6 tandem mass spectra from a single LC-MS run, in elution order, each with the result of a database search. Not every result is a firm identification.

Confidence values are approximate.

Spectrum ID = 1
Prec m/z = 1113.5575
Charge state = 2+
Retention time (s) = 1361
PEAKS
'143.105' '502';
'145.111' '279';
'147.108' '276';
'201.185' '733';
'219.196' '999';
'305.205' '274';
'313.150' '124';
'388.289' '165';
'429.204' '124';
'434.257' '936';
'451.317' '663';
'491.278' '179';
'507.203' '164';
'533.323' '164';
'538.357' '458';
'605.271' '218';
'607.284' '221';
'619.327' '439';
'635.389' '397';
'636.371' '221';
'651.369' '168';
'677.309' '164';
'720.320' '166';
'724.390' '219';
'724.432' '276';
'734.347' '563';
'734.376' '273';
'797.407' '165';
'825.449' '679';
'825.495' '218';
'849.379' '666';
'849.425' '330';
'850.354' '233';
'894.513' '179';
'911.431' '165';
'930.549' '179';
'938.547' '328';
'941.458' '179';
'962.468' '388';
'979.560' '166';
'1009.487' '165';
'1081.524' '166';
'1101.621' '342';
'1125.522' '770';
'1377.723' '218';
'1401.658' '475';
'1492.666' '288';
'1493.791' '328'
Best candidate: (+304.21)-EGQN(+0.98)DIYYITGESK(+304.21)
Posterior probability: 95%
Also possible: none found
Fragment annotation:
434.257: b1
1125.522: b7
825.449: y5
849.379: b5
451.317: y1
1401.658: b9
538.357: y2
619.327: b3
962.468: b6
1101.621: y7
938.547: y6
734.376: b4
491.278: b2

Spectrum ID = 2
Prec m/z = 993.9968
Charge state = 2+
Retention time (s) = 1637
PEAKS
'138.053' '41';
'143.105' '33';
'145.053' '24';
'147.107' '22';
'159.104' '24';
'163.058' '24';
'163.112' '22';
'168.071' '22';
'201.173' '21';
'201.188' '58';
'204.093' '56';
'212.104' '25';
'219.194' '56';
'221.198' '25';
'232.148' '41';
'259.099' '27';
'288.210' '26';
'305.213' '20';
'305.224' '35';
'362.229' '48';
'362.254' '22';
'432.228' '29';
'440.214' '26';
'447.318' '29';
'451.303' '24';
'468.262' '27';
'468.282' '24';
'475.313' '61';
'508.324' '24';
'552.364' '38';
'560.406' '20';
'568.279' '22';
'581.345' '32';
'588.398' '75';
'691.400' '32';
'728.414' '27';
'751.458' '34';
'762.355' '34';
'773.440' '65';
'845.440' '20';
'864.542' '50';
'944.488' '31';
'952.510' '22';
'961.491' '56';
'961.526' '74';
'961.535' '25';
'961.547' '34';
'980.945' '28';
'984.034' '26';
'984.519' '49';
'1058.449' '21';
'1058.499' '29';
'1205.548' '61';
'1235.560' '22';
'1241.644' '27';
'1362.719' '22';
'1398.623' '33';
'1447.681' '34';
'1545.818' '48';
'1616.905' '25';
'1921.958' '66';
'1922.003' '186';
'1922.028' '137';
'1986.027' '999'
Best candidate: (+304.21)-GLLYLGM(+15.99)GVSGGEEGAR selected as M+1
Posterior probability: 70%
Also possible: none found
Fragment annotation:
588.398: b3
475.313: b2
864.542: b5
362.229: b1
751.458: b4
1398.623: y14
447.318: a2
1235.560: y13
560.406: a3

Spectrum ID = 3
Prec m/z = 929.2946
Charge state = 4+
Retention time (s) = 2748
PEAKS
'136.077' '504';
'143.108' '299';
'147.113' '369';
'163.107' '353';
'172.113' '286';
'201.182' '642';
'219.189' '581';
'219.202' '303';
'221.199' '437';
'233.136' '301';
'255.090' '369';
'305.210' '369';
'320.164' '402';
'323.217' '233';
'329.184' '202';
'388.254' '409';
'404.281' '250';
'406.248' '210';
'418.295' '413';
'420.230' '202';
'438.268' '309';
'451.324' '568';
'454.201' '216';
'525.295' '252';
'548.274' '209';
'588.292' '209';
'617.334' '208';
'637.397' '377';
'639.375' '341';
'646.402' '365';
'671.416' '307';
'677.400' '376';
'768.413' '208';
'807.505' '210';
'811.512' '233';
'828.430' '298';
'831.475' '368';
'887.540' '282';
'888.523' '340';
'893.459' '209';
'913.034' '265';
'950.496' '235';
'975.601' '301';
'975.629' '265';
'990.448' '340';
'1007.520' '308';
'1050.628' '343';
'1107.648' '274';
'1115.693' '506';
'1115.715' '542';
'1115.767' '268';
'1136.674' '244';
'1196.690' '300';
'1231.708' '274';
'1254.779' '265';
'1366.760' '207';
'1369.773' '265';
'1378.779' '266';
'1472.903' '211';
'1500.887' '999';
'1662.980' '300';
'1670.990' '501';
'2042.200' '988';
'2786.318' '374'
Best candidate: (+304.21)-THK(+304.21)PLSVELGPGILGNIFDGIQRPLK(+304.21) selected as M+2
Posterior probability: 65%
Also possible: (+304.21)-THK(+304.21)PLSVELGPGILGN(+0.98)IFDGIQRPLK(+304.21) selected as M+1, probability 20%
The 1 Da shift has two readings: isotope or deamidation.
Fragment annotation, assuming the first:
1500.887: b8
2042.200: y16
451.324: y1
1115.715: y7
1670.990: b10
305.210: tag ion
831.475: y12++
438.268: PGILG internal
975.629: b3
913.034: b12++
1254.779: b6-H2O
1472.903: y10-H2O
807.505: b9++

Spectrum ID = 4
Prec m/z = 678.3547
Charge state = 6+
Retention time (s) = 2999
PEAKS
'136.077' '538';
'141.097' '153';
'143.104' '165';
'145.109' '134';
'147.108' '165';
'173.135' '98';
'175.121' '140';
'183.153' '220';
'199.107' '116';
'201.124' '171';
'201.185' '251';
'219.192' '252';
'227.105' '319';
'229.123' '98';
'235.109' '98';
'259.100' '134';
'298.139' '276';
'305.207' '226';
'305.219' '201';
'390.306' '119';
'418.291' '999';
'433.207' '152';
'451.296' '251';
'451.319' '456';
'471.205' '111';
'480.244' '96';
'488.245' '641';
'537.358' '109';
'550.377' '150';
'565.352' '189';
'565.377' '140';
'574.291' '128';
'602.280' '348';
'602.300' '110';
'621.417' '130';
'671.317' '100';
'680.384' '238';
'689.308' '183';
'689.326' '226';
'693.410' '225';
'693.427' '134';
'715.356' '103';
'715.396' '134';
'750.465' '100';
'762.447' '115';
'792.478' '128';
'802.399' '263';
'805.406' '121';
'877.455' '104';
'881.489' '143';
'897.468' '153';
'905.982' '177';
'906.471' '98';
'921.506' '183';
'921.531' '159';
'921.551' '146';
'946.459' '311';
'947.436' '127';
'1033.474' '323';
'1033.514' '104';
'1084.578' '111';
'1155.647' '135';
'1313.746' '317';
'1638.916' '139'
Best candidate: (+304.21)-IFN(+0.98)GSGK(+304.21)PIDNGPPILPEAYLDISGSSINPSER selected as M+1
Posterior probability: 90%
Also possible: none found
Fragment annotation:
418.291: b1
488.245: y4
136.077: immonium Y
602.280: y5
1033.474: y10
1313.746: b7
946.459: y9
298.139: PEA internal
802.399: y7
680.384: b3
305.207: tag ion
565.352: b2
689.308: PEAYLD internal
175.121: y1
1638.916: b10
1155.647: b17-NH3++
390.306: a1
762.447: b9++
537.358: a2
715.356: y6

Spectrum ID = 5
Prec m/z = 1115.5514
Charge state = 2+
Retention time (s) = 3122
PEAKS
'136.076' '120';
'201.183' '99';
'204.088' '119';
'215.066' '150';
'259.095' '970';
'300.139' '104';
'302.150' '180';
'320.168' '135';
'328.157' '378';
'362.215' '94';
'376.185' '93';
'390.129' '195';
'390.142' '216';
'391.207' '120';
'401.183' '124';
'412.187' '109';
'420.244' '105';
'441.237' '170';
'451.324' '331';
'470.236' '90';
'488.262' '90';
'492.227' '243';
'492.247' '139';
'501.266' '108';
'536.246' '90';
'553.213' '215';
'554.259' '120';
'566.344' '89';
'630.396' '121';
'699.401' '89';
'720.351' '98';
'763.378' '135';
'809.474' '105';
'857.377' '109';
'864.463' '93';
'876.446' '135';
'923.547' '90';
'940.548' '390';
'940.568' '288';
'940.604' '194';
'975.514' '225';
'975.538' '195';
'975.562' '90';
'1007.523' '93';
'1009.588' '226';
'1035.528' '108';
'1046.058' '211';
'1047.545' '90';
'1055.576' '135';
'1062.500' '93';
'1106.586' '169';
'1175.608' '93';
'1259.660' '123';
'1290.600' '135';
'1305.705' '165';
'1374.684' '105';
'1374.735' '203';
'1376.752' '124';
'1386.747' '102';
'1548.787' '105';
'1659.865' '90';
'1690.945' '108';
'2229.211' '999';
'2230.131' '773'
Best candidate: (+304.21)-DDVELVAVNDPFITTDY
Posterior probability: 50%
Also possible: none found
Fragment annotation:
975.538: b6
876.446: b5
763.378: b4
1259.660: b9
136.076: immonium Y
420.244: b1
1374.684: b10

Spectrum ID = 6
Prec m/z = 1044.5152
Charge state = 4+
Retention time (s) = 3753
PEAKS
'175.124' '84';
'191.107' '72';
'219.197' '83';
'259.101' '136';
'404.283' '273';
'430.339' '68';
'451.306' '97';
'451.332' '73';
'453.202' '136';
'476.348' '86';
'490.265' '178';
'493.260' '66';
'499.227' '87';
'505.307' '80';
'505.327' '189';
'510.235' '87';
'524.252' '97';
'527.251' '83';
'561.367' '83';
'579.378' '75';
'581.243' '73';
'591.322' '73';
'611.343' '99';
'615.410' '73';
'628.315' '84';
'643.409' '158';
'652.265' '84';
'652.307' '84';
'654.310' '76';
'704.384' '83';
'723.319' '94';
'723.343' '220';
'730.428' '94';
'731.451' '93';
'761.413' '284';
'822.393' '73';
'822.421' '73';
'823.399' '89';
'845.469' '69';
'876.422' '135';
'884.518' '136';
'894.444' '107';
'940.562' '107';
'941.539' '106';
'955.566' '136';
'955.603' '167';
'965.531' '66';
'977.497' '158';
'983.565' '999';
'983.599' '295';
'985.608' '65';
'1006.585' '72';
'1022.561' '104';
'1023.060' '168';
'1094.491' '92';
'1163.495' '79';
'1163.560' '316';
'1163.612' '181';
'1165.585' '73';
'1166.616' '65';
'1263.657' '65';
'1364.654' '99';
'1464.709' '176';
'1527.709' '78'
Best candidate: (+304.21)-VTPQPGVPPEEAGAAVAAESSTGTWTTIWTDGLTSLDR selected as M+2
Posterior probability: 90%
Also possible: none found
Fragment annotation:
1163.560: y10
983.599: b7
761.413: y7
404.283: b1
505.327: b2
490.265: y4
977.497: y9
884.518: b6
730.428: b4
704.384: y6

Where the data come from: The material is from Arachis hypogaea. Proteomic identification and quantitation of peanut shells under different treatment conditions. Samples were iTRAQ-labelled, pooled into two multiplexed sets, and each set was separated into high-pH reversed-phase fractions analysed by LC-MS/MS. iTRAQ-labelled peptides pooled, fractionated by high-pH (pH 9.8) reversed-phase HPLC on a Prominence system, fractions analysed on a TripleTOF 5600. Conditions of this sample: run type: fraction series; material: shell; extract: high-pH reversed-phase peptide fraction; itraq channels: mixed treatment conditions. The digestion used trypsin. Instrument | TripleTOF 5600.